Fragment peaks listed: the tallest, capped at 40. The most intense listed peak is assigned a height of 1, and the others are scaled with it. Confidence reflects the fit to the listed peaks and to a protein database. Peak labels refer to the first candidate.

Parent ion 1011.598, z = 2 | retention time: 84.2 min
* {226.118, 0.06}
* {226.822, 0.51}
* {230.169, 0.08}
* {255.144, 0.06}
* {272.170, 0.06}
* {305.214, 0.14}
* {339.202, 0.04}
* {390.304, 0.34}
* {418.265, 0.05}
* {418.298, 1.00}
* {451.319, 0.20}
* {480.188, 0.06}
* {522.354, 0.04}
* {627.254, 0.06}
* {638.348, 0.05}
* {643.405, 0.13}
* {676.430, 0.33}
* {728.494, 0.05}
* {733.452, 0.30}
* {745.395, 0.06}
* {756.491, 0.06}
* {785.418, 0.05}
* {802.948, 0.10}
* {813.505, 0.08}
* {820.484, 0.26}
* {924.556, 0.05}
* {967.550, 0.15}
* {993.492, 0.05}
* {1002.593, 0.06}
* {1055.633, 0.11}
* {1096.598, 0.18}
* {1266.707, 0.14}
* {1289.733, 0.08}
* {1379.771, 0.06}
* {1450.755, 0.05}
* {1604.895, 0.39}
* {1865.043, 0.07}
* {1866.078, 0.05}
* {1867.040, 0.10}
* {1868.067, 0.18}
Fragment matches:
b1 418.30
y13 1604.90
a1 390.30
y4 676.43
y5 733.45
y6 820.48
y1 451.32
y8 1096.60
y7 967.55
y10 1266.71
whole tag 305.21
b3 643.41
b7 1055.63
y13++ 802.95
b9 1289.73
b5 813.51
int PQ 226.12
b4 756.49
y11 1379.77
precursor-H2O++ 1002.59
a4 728.49
int PQLGIE 638.35
y2 522.35
int PQL 339.20
Candidate peptides:
- (tmtpro)-LPQLGIEFSGPGAK(tmtpro)	0.99
Elemental formula: C81[13C]14H154N18[15N]4O25
Theoretical neutral mass: 2021.1807 Da
Matched intensity: 74%
Bond coverage: 11 of 13
Precursor neutral mass: 2021.181 Da

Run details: The enzyme used for digestion was trypsin. The instrument in this experiment was Orbitrap Fusion Lumos.